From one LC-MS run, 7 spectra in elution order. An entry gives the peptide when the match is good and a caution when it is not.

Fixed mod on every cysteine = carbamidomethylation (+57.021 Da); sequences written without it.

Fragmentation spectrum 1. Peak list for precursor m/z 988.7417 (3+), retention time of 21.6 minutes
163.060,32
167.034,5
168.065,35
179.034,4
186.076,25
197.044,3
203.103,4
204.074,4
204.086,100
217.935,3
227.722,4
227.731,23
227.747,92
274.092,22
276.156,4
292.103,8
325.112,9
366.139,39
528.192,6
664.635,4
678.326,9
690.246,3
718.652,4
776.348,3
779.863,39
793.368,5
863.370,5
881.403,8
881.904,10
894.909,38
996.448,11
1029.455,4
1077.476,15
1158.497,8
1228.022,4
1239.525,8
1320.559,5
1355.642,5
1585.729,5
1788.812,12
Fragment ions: oxonium HexNAc (204.086), oxonium HexHexNAc (366.139), Y1^2 (894.909), oxonium HexNAc-2H2O (168.065), oxonium HexNAc-H2O (186.076), Y3^2 (1077.476), Y1 (1788.812), Y2^2 (996.448), y(13)^2 (678.326), Y5^2 (1239.525), Y4^2 (1158.497), oxonium Hex2HexNAc (528.192), y(13) (1355.642), y(8) (863.370), Y0 (1585.729), b(8)-17 (793.368), y(2) (276.156), y(3)^2 (203.103), Y2^3 (664.635), Y3^3 (718.652), y(7) (776.348)
Call: TEPPLNASAGDQEEK carrying about 1378 Da of N-glycan of unsettled composition
Certainty: fairly high
Observed mass: 2963.203 Da

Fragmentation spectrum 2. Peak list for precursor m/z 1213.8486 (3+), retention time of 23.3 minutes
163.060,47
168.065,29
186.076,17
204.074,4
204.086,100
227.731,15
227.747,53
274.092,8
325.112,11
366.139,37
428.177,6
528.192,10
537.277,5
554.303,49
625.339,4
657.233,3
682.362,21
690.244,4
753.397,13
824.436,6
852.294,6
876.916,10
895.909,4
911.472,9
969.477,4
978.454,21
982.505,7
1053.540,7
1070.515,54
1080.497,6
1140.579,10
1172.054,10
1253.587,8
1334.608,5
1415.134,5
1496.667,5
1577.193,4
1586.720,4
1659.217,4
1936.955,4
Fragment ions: oxonium HexNAc (204.086), Y1^2 (1070.515), y(5) (554.303), oxonium HexHexNAc (366.139), oxonium HexNAc-2H2O (168.065), y(7) (682.362), oxonium HexNAc-H2O (186.076), y(8) (753.397), y(13) (1140.579), y(20)^2 (876.916), oxonium Hex2HexNAc (528.192), Y2^2 (1172.054), y(10) (911.472), y(12) (1053.540), y(11) (982.505), PGGTD internal (428.177), y(9) (824.436), Y5^2 (1415.134), y(5)-17 (537.277), y(6) (625.339), Y0 (1936.955)
Call: ALPGGTDNASAASAAGAPGPQR with an N-glycan of about 1703 Da, composition not settled
Certainty: fairly high
Observed mass: 3638.524 Da

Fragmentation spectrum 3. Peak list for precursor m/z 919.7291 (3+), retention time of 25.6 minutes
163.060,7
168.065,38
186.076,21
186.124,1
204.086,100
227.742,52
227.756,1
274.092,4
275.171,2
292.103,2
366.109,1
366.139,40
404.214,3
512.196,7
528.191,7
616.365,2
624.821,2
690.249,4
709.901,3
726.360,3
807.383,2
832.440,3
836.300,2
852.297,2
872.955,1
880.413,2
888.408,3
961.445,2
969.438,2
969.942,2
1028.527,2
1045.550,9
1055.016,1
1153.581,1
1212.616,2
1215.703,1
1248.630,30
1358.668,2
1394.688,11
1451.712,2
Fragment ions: oxonium HexNAc (204.086), oxonium HexHexNAc (366.139), oxonium HexNAc-2H2O (168.065), Y1 (1248.630), oxonium HexNAc-H2O (186.076), Y1+Fuc (1394.688), Y0 (1045.550), oxonium Hex2HexNAc (528.191), oxonium HexHexNAcFuc (512.196), Y4^2 (888.408), y(8) (832.440), y(4) (404.214), Y2^2 (726.360), Y3^2 (807.383), Y2 (1451.712), Y5^2 13C (969.942), y(3) (275.171), y(6) (616.365), Y5^2 (969.438), Y1^2 (624.821), a(2) (186.124)
Call: NVTDLVEGAK with an N-glycan of about 1712 Da, composition not settled
Certainty: fairly high
Observed mass: 2756.165 Da

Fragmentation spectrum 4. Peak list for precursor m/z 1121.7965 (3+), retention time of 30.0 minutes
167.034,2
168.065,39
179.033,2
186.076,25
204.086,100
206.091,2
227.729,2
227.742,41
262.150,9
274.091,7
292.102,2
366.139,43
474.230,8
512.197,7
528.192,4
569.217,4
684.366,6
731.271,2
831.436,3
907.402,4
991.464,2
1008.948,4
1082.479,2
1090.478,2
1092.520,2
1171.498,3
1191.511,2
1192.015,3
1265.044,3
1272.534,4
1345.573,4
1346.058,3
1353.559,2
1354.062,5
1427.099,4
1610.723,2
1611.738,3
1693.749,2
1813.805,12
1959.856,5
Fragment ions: oxonium HexNAc (204.086), oxonium HexHexNAc (366.139), oxonium HexNAc-2H2O (168.065), oxonium HexNAc-H2O (186.076), Y1 (1813.805), y(2) (262.150), y(4) (474.230), oxonium HexHexNAcFuc (512.197), y(6) (684.366), Y1+Fuc (1959.856), Y1^2 (907.402), oxonium Hex2HexNAc (528.192), Y2^2 (1008.948), y(7) (831.436), Y0 13C (1611.738), Y0 (1610.723), y(8) (991.464), y(9) (1092.520)
Call: FENQTCFPLPDSR with an N-glycan of about 1753 Da, composition not settled
Certainty: fairly high
Observed mass: 3362.368 Da

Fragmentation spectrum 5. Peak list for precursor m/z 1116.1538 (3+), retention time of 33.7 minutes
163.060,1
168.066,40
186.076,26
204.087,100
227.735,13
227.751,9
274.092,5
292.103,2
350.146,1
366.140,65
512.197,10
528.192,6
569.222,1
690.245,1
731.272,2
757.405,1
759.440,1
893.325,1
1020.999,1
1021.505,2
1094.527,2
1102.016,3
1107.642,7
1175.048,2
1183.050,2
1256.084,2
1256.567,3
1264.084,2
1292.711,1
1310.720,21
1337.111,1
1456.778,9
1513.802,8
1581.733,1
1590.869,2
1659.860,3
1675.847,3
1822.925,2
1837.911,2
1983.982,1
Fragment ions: -
Call: unassigned
Observed mass: 3345.440 Da

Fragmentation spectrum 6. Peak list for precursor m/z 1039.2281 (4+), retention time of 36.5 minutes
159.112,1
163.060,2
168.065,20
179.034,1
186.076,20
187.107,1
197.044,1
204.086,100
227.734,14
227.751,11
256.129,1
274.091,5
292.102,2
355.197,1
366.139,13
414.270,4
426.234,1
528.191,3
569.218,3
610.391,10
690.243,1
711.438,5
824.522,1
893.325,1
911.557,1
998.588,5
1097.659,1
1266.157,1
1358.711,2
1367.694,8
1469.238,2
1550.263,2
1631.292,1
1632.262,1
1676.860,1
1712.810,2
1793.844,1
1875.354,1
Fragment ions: oxonium HexNAc (204.086), oxonium HexNAc-2H2O (168.065), oxonium HexNAc-H2O (186.076), oxonium HexHexNAc (366.139), y(6) (610.391), Y1^2 (1367.694), y(7) (711.438), y(10) (998.588), y(4) (414.270), oxonium Hex2HexNAc (528.191), Y2^2 (1469.238), Y3^2 (1550.263), Y0^2 (1266.157), y(8) (824.522), b(3)-18 (256.129), y(9) (911.557), b(4)-18 (355.197), a(2) (159.112), y(11) (1097.659), b(2) (187.107), Y4^2 (1631.292), b(5)-18 (426.234)
Call: SVSVAAGDSATLNCTVSSLTPVGPIK, glycosylated (about 1623 Da of glycan, composition uncertain)
Certainty: fairly high
Observed mass: 4152.883 Da

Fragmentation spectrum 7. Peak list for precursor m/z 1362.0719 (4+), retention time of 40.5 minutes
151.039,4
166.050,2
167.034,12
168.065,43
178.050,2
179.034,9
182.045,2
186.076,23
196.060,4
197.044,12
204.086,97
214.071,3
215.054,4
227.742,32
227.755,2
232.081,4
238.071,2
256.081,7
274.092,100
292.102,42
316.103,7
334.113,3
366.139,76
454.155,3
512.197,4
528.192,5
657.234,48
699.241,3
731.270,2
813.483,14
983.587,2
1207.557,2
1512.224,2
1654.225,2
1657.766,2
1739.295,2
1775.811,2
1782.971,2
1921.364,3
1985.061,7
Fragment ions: -
Call: not identified
Observed mass: 5444.258 Da

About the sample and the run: Digestion enzyme: trypsin. The peptide ions were fragmented by HCD.